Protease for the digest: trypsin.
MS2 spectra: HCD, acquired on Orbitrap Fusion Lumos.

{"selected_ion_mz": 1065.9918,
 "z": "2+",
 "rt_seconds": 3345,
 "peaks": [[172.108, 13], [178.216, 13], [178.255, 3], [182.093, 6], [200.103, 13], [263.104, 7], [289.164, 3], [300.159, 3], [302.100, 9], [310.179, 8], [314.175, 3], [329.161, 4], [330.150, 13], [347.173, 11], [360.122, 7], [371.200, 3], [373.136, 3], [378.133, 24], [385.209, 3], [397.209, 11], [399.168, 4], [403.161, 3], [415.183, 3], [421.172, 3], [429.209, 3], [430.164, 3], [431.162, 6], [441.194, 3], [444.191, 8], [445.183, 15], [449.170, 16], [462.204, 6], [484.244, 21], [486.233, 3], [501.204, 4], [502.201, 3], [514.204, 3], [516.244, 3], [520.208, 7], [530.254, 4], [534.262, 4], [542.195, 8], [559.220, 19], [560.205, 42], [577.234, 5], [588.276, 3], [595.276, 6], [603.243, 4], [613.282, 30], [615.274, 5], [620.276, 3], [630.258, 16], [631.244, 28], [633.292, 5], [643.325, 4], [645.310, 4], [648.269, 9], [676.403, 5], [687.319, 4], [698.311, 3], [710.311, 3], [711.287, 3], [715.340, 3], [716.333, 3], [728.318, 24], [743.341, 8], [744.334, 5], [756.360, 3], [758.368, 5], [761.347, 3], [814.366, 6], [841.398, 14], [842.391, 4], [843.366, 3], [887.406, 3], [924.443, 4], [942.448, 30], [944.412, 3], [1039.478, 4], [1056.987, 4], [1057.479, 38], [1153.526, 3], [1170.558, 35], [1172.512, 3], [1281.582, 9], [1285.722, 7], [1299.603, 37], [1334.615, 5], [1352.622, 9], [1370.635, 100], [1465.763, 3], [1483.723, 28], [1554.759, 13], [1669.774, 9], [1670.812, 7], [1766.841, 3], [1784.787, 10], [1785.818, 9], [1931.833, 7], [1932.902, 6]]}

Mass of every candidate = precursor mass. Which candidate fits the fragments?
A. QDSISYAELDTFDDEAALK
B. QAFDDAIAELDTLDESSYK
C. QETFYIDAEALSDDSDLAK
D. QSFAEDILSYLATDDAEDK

Answer: B
Count the b and y ions that match: 1 for A, 21 for B, 1 for C and 2 for D.

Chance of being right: 99%
Fragment ions:
310.179,y2
397.209,y3
484.244,y4
613.282,y5
728.318,y6
841.398,y7
942.448,y8
1057.479,y9
1170.558,y10
1299.603,y11
1370.635,y12
1483.723,y13
1554.759,y14
1669.774,y15
1784.787,y16
200.103,b2
347.173,b3
462.204,b4
577.234,b5
648.269,b6
761.347,b7
595.276,y5-H2O
710.311,y6-H2O
711.287,y6-NH3
924.443,y8-H2O
1039.478,y9-H2O
1153.526,y10-NH3
1281.582,y11-H2O
1352.622,y12-H2O
1766.841,y16-H2O
182.093,b2-H2O
329.161,b3-H2O
330.150,b3-NH3
444.191,b4-H2O
445.183,b4-NH3
559.220,b5-H2O
560.205,b5-NH3
630.258,b6-H2O
631.244,b6-NH3
743.341,b7-H2O
744.334,b7-NH3
814.366,b8-H2O
944.412,b9-NH3
1172.512,b11-NH3
172.108,a2
1056.987,precursor-H2O++
263.104,internal-FD
300.159,internal-DAI
302.100,internal-DDA
378.133,internal-FDD
415.183,internal-DDAI
449.170,internal-AFDD
Likely also present: LAEAWLYPDGVVAAPVVAYK, charge 2, m/z 1066.58; its peaks: b3 314.175, b4 385.209, y6 676.403, y13 1285.722